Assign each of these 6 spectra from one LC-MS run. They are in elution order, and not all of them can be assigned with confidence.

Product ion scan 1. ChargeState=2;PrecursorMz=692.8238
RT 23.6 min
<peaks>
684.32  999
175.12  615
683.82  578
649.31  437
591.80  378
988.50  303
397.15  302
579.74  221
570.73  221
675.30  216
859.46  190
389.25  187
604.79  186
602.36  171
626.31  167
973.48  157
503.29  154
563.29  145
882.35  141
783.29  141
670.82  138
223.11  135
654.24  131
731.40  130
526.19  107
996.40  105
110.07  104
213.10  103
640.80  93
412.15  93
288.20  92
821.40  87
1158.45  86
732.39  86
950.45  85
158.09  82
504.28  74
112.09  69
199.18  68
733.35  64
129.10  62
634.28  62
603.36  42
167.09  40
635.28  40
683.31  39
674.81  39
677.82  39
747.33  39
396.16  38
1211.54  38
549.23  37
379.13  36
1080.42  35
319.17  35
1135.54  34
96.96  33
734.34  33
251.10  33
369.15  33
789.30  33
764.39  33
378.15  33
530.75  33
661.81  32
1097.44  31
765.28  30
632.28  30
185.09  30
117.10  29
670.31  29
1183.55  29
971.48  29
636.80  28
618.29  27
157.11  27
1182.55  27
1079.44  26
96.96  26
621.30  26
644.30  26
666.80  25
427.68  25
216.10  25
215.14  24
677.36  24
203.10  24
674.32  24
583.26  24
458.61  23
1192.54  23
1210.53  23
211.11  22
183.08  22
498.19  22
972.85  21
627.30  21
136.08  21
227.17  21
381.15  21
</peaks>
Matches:
1) SNH(cam)EEEVNTLR (medium)
Annotation: 175.12 y1+; 288.20 y2+; 389.25 y3+; 503.29 y4+; 602.36 y5+; 731.40 y6+; 1183.55 y9+; 649.31 y10++; 396.16 b3+; 654.24 b5+; 783.29 b6+; 882.35 b7+; 996.40 b8+; 1097.44 b9+; 549.23 b9++; 1210.53 b10+; 157.11 y1-H2O+; 158.09 y1-NH3+; 971.48 y8-H2O+; 640.80 y10-NH3++; 378.15 b3-H2O+; 379.13 b3-NH3+; 765.28 b6-H2O+; 1079.44 b9-H2O+; 1080.42 b9-NH3+; 1192.54 b10-H2O+; 683.82 p-H2O++; 684.32 p-NH3++; 215.14 internal-TL; 216.10 internal-NT; 110.07 imm. H; 112.09 imm. R-NH3

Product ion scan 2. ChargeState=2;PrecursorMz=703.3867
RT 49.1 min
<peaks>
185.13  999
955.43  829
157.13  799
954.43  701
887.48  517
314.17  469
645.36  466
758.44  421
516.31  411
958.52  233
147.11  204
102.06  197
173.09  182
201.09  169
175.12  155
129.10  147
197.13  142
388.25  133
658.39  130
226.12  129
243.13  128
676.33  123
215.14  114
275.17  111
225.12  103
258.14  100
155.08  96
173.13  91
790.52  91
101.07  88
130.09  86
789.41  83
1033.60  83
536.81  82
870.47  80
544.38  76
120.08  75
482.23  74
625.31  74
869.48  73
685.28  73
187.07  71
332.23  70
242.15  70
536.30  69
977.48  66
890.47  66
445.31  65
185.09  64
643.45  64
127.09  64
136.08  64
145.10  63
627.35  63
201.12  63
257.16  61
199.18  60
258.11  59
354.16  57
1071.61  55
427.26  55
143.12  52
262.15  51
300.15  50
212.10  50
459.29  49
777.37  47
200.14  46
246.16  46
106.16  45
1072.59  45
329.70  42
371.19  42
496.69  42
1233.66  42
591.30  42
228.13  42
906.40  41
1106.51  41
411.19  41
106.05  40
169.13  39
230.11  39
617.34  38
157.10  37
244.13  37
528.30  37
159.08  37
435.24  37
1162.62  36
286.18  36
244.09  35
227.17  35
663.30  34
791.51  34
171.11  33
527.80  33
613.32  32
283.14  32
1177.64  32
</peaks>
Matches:
1) TAAENEFVVLK(cam)K (low)
Annotation: 147.11 y1+; 332.23 y2+; 445.31 y3+; 544.38 y4+; 643.45 y5+; 790.52 y6+; 1033.60 y8+; 1233.66 y10+; 617.34 y10++; 173.09 b2+; 129.10 y1-H2O+; 130.09 y1-NH3+; 155.08 b2-H2O+; 226.12 b3-H2O+; 145.10 a2+; 102.06 imm. E; 120.08 imm. F

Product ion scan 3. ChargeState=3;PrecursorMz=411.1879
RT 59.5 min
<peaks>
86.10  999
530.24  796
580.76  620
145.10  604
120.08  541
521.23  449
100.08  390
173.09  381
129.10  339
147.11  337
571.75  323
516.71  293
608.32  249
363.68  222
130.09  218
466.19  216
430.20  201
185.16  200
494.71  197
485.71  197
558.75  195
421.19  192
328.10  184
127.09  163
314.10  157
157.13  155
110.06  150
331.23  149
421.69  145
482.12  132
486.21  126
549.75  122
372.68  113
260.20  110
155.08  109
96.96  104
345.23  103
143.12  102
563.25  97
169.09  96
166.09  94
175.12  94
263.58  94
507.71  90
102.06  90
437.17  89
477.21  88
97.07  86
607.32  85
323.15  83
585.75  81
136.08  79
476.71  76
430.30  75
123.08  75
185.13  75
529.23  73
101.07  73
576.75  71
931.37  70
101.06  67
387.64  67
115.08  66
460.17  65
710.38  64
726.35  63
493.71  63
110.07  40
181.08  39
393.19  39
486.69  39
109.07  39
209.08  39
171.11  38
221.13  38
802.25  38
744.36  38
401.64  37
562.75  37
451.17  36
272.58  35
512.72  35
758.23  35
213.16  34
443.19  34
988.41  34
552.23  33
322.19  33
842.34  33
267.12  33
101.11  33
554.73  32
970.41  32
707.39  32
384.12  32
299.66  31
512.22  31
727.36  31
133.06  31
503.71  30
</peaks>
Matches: no peptide assigned

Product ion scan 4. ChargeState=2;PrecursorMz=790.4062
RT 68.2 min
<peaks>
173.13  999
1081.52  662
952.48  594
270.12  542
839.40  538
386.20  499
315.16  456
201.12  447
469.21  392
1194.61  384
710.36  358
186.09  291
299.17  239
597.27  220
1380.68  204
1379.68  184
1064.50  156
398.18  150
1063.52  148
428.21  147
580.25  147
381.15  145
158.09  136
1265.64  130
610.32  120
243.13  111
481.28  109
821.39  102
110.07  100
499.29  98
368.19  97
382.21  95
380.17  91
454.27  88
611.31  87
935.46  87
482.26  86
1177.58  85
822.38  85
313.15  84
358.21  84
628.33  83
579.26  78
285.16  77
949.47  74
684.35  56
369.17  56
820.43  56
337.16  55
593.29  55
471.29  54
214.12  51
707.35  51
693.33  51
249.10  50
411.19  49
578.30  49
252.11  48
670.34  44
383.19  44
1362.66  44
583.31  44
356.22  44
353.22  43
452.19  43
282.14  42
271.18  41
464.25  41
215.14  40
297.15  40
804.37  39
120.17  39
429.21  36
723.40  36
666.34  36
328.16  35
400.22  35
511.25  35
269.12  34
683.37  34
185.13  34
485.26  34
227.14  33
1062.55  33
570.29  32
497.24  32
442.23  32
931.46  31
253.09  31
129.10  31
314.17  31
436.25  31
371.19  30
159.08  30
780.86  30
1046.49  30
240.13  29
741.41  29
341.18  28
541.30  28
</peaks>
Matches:
1) TVNALEIELQAQHN (high)
Elemental formula: C67H110N20O24
Annotation: 270.12 y2+; 398.18 y3+; 469.21 y4+; 597.27 y5+; 710.36 y6+; 839.40 y7+; 952.48 y8+; 1081.52 y9+; 1194.61 y10+; 1265.64 y11+; 1379.68 y12+; 201.12 b2+; 315.16 b3+; 386.20 b4+; 499.29 b5+; 628.33 b6+; 741.41 b7+; 252.11 y2-H2O+; 253.09 y2-NH3+; 380.17 y3-H2O+; 381.15 y3-NH3+; 452.19 y4-NH3+; 580.25 y5-NH3+; 693.33 y6-NH3+; 821.39 y7-H2O+; 822.38 y7-NH3+; 935.46 y8-NH3+; 1063.52 y9-H2O+; 1064.50 y9-NH3+; 1177.58 y10-NH3+; 1362.66 y12-NH3+; 297.15 b3-H2O+; 368.19 b4-H2O+; 369.17 b4-NH3+; 481.28 b5-H2O+; 482.26 b5-NH3+; 610.32 b6-H2O+; 611.31 b6-NH3+; 723.40 b7-H2O+; 173.13 a2+; 358.21 a4+; 471.29 a5+; 158.09 internal-NA-CO; 185.13 internal-AL; 186.09 internal-NA; 214.12 internal-VN; 215.14 internal-LE-CO; 243.13 internal-LE; 285.16 internal-VNA; 299.17 internal-NAL; 314.17 internal-ALE; 328.16 internal-QAQ; 337.16 internal-AQH; 356.22 internal-LEI; 371.19 internal-ELQ; 428.21 internal-NALE; 442.23 internal-ELQA; 485.26 internal-LEIE; 110.07 imm. H; 1380.68 y12+ M+1

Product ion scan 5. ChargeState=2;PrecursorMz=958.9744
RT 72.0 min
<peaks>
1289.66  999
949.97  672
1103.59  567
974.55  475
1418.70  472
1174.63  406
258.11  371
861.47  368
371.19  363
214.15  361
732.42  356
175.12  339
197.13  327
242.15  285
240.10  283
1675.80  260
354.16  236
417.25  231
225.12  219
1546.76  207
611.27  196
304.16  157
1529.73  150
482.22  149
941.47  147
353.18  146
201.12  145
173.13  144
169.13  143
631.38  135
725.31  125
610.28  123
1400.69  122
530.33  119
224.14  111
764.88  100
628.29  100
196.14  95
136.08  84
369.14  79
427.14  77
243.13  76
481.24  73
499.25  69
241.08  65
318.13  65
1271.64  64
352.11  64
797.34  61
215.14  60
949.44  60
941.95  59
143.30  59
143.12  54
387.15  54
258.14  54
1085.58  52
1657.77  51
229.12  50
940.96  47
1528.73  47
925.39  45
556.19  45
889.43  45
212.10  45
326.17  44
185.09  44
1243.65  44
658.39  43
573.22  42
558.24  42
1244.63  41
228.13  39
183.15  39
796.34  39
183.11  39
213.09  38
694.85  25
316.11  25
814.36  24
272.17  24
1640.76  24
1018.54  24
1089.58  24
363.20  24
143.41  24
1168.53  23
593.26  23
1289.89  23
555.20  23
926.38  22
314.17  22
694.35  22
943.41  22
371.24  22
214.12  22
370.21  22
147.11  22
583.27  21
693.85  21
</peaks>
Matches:
1) QLEQEN(deam)AELETTLLER (high)
Elemental formula: C80H133N21O33
Annotation: 175.12 y1+; 304.16 y2+; 417.25 y3+; 530.33 y4+; 631.38 y5+; 732.42 y6+; 861.47 y7+; 974.55 y8+; 1103.59 y9+; 1174.63 y10+; 1289.66 y11+; 1418.70 y12+; 1546.76 y13+; 1675.80 y14+; 242.15 b2+; 371.19 b3+; 499.25 b4+; 628.29 b5+; 814.36 b7+; 1085.58 y9-H2O+; 1271.64 y11-H2O+; 1400.69 y12-H2O+; 1529.73 y13-NH3+; 764.88 y13-H2O++; 224.14 b2-H2O+; 225.12 b2-NH3+; 353.18 b3-H2O+; 354.16 b3-NH3+; 481.24 b4-H2O+; 482.22 b4-NH3+; 610.28 b5-H2O+; 611.27 b5-NH3+; 725.31 b6-H2O+; 796.34 b7-H2O+; 797.34 b7-NH3+; 925.39 b8-H2O+; 926.38 b8-NH3+; 214.15 a2+; 949.97 p-H2O++; 197.13 internal-TL-H2O; 215.14 internal-TL; 240.10 internal-EQ-H2O; 258.11 internal-EQ; 314.17 internal-AEL; 316.11 internal-EN(deam)A; 369.14 internal-EQE-H2O; 387.15 internal-EQE

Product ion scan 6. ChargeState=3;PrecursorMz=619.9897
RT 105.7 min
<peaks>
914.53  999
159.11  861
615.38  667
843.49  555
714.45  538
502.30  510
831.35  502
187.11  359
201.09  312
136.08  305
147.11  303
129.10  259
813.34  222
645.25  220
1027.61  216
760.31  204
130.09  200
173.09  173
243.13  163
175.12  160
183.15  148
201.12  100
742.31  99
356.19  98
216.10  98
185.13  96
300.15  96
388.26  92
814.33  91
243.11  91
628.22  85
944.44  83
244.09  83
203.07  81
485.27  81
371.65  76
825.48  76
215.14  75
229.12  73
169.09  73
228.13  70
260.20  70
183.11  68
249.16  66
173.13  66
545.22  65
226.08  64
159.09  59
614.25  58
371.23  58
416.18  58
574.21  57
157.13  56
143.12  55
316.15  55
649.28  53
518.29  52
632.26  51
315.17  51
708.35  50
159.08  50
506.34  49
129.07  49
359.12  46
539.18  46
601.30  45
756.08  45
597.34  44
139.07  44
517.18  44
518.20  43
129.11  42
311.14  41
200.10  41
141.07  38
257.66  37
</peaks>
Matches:
1) SVQN(deam)DSQAIAEVLNQLK (low)
2) SVQ(deam)NDSQAIAEVLNQLK (very low)
Positional isomers that this scan does not fully resolve.
Annotation for the leading candidate: 147.11 y1+; 260.20 y2+; 388.26 y3+; 502.30 y4+; 615.38 y5+; 714.45 y6+; 843.49 y7+; 914.53 y8+; 1027.61 y9+; 187.11 b2+; 315.17 b3+; 545.22 b5+; 632.26 b6+; 760.31 b7+; 831.35 b8+; 944.44 b9+; 129.10 y1-H2O+; 130.09 y1-NH3+; 371.23 y3-NH3+; 485.27 y4-NH3+; 825.48 y7-H2O+; 742.31 b7-H2O+; 813.34 b8-H2O+; 814.33 b8-NH3+; 159.11 a2+; 157.13 internal-AI-CO; 173.09 internal-AE-CO; 185.13 internal-AI; 200.10 internal-QA; 201.09 internal-AE; 201.12 internal-EV-CO; 203.07 internal-DS; 216.10 internal-SQ; 228.13 internal-VQ; 229.12 internal-EV; 243.11 internal-NQ; 244.09 internal-QN(deam); 300.15 internal-AEV; 356.19 internal-LNQ; 359.12 internal-QN(deam)D

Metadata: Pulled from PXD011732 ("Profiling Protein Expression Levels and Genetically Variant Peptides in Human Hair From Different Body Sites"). The sample analysed here came from Homo sapiens. Digestion was done with trypsin. Instrument = Q Exactive; fragmentation = HCD.